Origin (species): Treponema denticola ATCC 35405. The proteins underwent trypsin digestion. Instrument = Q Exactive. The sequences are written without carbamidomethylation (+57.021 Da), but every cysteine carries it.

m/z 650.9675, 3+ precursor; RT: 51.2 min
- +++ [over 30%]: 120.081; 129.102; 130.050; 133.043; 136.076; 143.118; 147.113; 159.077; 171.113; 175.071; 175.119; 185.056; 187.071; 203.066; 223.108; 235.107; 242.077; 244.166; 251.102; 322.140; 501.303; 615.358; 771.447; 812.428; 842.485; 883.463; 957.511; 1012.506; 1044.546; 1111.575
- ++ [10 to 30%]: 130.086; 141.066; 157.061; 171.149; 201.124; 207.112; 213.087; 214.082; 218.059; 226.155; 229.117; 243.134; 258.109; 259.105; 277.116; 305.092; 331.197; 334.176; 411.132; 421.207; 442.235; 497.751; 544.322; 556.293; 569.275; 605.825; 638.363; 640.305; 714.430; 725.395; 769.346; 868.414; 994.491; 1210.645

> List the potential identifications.
DSGCSYAVVEASSHGLSPK
Confidence: high
Next best: none found

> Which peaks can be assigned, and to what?
y1 = 147.113, y2 = 244.166, y3 = 331.197, y5 = 501.303, y6 = 638.363, y7 = 725.395, y8 = 812.428, y9 = 883.463, y9²⁺ = 442.235, y10 = 1012.506, y11 = 1111.575, y11²⁺ = 556.293, y12 = 1210.645, y12²⁺ = 605.825, b2 = 203.066, y1-H2O = 129.102, y1-NH3 = 130.086, y2-H2O = 226.155, y10-H2O = 994.491, y10-H2O²⁺ = 497.751, b2-H2O = 185.056, b3-H2O = 242.077, a2 = 175.071, int. AS-H2O = 141.066, int. AV-CO = 143.118, int. AS = 159.077, int. AV = 171.113, int. LS = 201.124, int. YA-CO = 207.112, int. GC = 218.059, int. SY-CO = 223.108, int. VE = 229.117, int. YA = 235.107, int. SY = 251.102, int. SGC = 305.092, int. SYA = 322.140, int. YAV = 334.176, int. CSY = 411.132, int. SYAV = 421.207, imm. C(cam) = 133.043, imm. Y = 136.076

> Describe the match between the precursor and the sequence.
+0.9 ppm, based on a calculated m/z of 650.9669.